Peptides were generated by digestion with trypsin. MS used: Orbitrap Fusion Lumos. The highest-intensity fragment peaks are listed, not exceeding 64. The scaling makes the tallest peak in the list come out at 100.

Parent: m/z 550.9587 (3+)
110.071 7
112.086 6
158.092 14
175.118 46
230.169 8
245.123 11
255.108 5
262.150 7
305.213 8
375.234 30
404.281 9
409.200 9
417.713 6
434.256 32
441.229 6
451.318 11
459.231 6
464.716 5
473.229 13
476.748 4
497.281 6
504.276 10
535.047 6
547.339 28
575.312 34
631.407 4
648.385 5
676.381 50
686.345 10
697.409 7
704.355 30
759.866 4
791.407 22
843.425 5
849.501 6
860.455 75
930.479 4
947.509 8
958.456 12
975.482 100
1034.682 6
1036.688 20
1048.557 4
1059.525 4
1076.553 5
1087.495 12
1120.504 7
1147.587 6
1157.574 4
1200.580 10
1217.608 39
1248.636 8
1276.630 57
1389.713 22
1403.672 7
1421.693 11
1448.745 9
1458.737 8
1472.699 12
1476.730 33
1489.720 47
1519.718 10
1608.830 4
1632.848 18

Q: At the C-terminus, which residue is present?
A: That is arginine (R).

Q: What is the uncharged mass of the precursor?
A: It is 1649.854 Da, since (m/z − 1.00728) × 3 gives that value.

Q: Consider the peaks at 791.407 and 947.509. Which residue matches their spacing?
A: Gap 156.102: arginine (R), residue mass 156.101.

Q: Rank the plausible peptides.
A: (tmtpro)-ELEDREAELSR - 99%

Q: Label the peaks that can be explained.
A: {"Imm-R-NH3": 112.086, "y1-NH3+": 158.092, "y1+": 175.118, "y2-NH3+": 245.123, "y2+": 262.150, "whole tag": 305.213, "y3+": 375.234, "b1+": 434.256, "y4+": 504.276, "b2+": 547.339, "y5+": 575.312, "a3+": 648.385, "b3+": 676.381, "y6-H2O+": 686.345, "y6+": 704.355, "b4+": 791.407, "y7-NH3+": 843.425, "y7+": 860.455, "b5-NH3+": 930.479, "b5+": 947.509, "y8-NH3+": 958.456, "y8+": 975.482, "a6+": 1048.557, "b6-NH3+": 1059.525, "b6+": 1076.553, "y9-NH3+": 1087.495, "b7+": 1147.587, "y10-NH3+": 1200.580, "y10+": 1217.608, "a8+": 1248.636, "b8+": 1276.630, "b9+": 1389.713, "b10-H2O+": 1458.737}

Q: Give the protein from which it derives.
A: MICOS complex subunit Mic25 (Chchd6, Q91VN4), residues 178 to 188.

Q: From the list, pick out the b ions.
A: b1, b2, b3, b4, b5, b6, b7, b8 and b9.